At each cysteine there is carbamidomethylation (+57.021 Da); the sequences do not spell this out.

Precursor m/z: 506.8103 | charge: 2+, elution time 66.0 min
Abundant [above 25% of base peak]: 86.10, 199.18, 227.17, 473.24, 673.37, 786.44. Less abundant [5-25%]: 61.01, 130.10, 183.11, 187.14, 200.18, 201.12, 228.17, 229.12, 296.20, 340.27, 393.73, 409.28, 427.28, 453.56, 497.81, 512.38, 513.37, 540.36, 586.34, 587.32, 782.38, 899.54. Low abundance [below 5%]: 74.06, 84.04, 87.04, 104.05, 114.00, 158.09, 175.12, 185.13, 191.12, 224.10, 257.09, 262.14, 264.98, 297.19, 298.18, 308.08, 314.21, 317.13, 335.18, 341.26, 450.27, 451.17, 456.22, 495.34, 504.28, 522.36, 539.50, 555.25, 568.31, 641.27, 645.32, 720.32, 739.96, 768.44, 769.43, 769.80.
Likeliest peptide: LLLSLPNSR (very strong)
Modified residues: none; Molecular formula: C45H81N13O13; Calculated monoisotopic mass: 1011.6077 Da; Share of listed intensity explained: 70%; Backbone bonds with an ion: 6 of 8; Species: Haloferax mediterranei; Measured neutral mass: 1011.606 Da; Stretches of unproven order: P6-S8
Fragment annotation:
86.10 imm(L/I)
175.12 y1
199.18 a2
227.17 b2
296.20 internal LLS-H2O
314.21 internal LLS
340.27 b3
393.73 y7++
409.28 b4-H2O
450.27 y8++
456.22 y4-NH3
473.24 y4
497.81 p-H2O++
522.36 b5-H2O
568.31 y5-H2O
586.34 y5
673.37 y6
768.44 y7-H2O
769.43 y7-NH3
786.44 y7
899.54 y8

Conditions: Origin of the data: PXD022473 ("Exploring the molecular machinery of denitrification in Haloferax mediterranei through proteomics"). The analysed material came from Haloferax mediterranei ATCC 33500. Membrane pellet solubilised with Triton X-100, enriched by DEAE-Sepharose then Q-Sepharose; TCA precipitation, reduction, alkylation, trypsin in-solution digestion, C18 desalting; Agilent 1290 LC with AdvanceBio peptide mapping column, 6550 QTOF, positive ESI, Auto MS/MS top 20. Conditions of this sample: strain: R-4 (ATCC 33500); material: membrane fraction (detergent micelles); genotype: wild type; treatment: anaerobic with 50 mM nitrate (denitrifying); time: 6 days anaerobic incubation; medium: 20% salt water with 0.5% yeast extract; extract: Triton X-100 solubilised membrane proteins; method: reversed-phase peptide LC, positive ESI QTOF, Auto MS/MS. Protein cleavage by trypsin. Fragmented using CID.